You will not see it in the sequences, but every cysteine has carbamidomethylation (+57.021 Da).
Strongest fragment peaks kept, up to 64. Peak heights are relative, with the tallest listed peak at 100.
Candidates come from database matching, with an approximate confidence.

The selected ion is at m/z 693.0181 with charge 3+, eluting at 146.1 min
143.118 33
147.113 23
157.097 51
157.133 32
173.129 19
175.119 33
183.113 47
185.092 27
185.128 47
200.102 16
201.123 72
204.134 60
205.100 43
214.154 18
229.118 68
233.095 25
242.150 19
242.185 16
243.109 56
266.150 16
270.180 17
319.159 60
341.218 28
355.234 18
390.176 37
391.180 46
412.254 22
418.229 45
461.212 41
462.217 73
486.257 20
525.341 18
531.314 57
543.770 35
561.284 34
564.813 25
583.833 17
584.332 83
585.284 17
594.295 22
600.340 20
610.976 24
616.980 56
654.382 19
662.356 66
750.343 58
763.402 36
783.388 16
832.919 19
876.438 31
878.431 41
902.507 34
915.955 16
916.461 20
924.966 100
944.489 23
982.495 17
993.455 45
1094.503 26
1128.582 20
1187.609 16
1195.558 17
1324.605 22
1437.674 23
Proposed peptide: LDPSVKIETTDDTMLVN(deam)GK (secure)
Elemental formula: C88H149N21O34S | Calculated monoisotopic mass: 2076.0297 Da | Share of listed intensity explained: 52% | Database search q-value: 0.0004 | Observed mass: 2076.032 Da
Fragment annotation: y1 (147.113), y2 (204.134), y3 (319.159), y4 (418.229), y5 (531.314), y6 (662.356), y7 (763.402), y8 (878.431), y9 (993.455), y10 (1094.503), y11 (1195.558), y12 (1324.605), y13 (1437.674), y14²⁺ (783.388), y15²⁺ (832.919), y16²⁺ (876.438), y17²⁺ (924.966), y17³⁺ (616.980), b2 (229.118), y17-H2O²⁺ (915.955), y17-NH3²⁺ (916.461), a2 (201.123), int(PS-CO) (157.097), int(PS) (185.092), int(TM-CO) (205.100), int(TM) (233.095), int(KI) (242.185), int(PSVK) (412.254), int(PSVKI) (525.341), int(PSVKIE) (654.382)

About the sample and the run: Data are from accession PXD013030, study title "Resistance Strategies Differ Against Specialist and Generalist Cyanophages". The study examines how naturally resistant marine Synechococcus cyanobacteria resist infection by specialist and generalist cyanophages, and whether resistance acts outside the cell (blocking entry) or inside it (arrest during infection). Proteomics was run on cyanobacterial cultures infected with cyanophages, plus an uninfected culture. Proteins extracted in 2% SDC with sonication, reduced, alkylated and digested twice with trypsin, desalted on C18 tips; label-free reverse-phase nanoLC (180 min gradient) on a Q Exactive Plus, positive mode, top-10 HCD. The sample: organism: Synechococcus; treatment: cyanophage infection. Cleavage enzyme: trypsin. Fragmentation technique: HCD.